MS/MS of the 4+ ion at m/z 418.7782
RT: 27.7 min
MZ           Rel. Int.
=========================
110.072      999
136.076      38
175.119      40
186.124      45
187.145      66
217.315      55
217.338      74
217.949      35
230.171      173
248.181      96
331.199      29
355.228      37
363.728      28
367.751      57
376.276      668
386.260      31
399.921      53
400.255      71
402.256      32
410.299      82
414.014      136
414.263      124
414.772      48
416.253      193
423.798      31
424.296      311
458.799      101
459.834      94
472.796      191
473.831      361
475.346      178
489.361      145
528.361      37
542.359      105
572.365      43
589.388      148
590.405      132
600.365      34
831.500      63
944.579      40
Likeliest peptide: [+229.1629]-K[+229.1629]FLVHNVK[+229.1629]
How sure: 0.99
Mods: a TMT 6/10/11-plex tag on the N-terminus, a TMT 6/10/11-plex tag on K1 and a TMT 6/10/11-plex tag on K8 | Chemical formula: C71[13C]12H137N16[15N]3O16 | Calculated monoisotopic mass: 1671.0804 Da | Error: +1.9 ppm | Bond coverage: 6 of 7 | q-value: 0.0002 | Measured neutral mass: 1671.084 Da | Stretches of unproven order: K1-F2
Peak assignments: 110.072 -> imm. H, 230.171 -> whole tag, 363.728 -> y4²⁺, 367.751 -> b2²⁺, 376.276 -> y1, 399.921 -> b6³⁺, 400.255 -> b6³⁺ 13C, 424.296 -> b3²⁺, 473.831 -> b4²⁺, 475.346 -> y2, 542.359 -> b5²⁺, 572.365 -> y3-NH3, 589.388 -> y3

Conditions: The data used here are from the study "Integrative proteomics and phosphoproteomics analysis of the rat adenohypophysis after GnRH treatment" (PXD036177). Source species: Rattus norvegicus. Recorded for this sample: material: adenohypophysis; multiplexed conditions: negative control and GnRH (gonadorelin) treated. Cleaved with trypsin. Recorded with HCD fragmentation (instrument: Q Exactive HF).